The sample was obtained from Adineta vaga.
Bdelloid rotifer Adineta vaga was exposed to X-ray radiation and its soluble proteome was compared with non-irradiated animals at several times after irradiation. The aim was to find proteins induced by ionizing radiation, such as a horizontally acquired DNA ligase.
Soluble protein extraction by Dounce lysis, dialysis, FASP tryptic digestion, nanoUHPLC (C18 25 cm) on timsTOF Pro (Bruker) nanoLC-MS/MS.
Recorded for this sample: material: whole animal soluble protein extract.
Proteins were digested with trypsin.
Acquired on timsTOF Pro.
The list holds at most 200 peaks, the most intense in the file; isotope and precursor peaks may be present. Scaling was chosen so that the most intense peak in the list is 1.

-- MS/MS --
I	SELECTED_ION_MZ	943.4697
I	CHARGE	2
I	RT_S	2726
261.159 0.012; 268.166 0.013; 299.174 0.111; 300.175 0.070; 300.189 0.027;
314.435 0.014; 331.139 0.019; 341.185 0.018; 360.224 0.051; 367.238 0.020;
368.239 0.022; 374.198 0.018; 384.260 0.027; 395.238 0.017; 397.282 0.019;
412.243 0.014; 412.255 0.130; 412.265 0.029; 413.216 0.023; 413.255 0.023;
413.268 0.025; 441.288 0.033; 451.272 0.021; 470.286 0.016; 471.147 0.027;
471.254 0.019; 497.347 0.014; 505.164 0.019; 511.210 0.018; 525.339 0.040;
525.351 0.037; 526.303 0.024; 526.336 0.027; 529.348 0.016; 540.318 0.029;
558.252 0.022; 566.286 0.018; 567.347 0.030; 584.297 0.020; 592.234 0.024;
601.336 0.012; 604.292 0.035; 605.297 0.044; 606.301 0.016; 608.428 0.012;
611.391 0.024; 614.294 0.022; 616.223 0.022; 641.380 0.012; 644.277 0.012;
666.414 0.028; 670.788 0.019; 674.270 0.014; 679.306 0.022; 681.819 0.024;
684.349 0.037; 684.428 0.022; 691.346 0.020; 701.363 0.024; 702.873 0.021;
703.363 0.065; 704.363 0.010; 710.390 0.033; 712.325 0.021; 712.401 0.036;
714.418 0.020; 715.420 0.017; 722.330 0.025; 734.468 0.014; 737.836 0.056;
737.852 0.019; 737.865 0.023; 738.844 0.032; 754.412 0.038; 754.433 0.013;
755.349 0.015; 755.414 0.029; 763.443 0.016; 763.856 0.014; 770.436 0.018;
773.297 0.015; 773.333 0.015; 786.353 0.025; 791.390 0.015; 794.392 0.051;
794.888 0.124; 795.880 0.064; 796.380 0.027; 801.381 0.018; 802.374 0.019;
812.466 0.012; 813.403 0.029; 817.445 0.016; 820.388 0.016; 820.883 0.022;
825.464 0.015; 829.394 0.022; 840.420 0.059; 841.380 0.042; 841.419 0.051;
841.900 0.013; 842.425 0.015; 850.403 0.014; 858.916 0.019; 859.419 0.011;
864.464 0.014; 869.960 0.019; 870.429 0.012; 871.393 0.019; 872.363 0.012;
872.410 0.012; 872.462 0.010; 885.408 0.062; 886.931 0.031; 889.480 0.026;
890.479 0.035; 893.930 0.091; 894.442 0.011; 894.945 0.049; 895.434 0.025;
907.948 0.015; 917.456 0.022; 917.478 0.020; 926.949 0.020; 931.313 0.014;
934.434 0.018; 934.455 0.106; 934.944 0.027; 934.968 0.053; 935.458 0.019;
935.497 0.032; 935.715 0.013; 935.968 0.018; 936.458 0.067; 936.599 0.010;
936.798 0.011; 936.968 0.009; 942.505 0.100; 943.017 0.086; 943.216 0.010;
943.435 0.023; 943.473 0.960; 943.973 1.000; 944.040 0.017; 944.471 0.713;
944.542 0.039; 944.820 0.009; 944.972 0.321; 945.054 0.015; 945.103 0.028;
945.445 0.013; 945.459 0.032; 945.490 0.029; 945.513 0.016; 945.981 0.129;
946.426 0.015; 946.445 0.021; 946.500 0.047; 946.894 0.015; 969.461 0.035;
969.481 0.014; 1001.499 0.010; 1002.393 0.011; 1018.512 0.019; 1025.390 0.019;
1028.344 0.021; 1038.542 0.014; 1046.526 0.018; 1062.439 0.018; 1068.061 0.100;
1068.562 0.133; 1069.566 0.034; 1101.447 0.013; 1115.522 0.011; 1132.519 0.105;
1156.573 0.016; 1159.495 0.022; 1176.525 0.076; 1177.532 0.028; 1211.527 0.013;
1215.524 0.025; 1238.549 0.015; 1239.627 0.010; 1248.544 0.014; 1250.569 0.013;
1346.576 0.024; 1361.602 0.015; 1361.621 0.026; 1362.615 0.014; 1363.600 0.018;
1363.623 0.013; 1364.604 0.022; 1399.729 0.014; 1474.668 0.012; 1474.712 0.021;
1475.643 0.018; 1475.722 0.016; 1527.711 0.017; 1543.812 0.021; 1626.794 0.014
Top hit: VAQILNDYEHVDEVNK
Est. probability: 99%
Calculated mass: 1884.9218 Da; Precursor error: +1.6 ppm; Matched intensity: 53%; Cleavages seen: 12 of 15; Measured neutral mass: 1884.925 Da; Termini: one end was not made by the enzyme; Residues the ladder does not order: A2-Q3, N6-D7, D12-E13
Identified fragments: prec++ 13C at 943.973, prec++ at 943.473, prec++ 13C2 at 944.471, prec++ 13C3 at 944.972, b4 at 412.255, b3 at 299.174, prec-H2O++ at 934.455, y9 at 1132.519, y15++ at 893.930, y6 at 703.363, y15-NH3++ at 885.408, y7 at 840.420, y7 13C at 841.419, y3 at 360.224, y13++ at 794.392, b5 at 525.339, b7 at 754.412, y5 at 604.292, y8 at 969.461, b7 13C at 755.414, b14++ at 813.403, prec-NH3++ at 934.944, a4 at 384.260, a8 at 889.480, y11 at 1361.621, b4 13C at 413.255, y9-NH3++ at 558.252, b8 at 917.478, y12++ at 737.852, y4-H2O at 471.254, b9 at 1046.526, b13-NH3++ at 755.349, y7 13C2 at 842.425, a5 at 497.347, b13++ at 763.856, y11 13C at 1362.615, y11 13C2 at 1363.623, y2 at 261.159, b15++ at 870.429, y12 at 1474.668, y9-NH3 at 1115.522, y6 13C at 704.363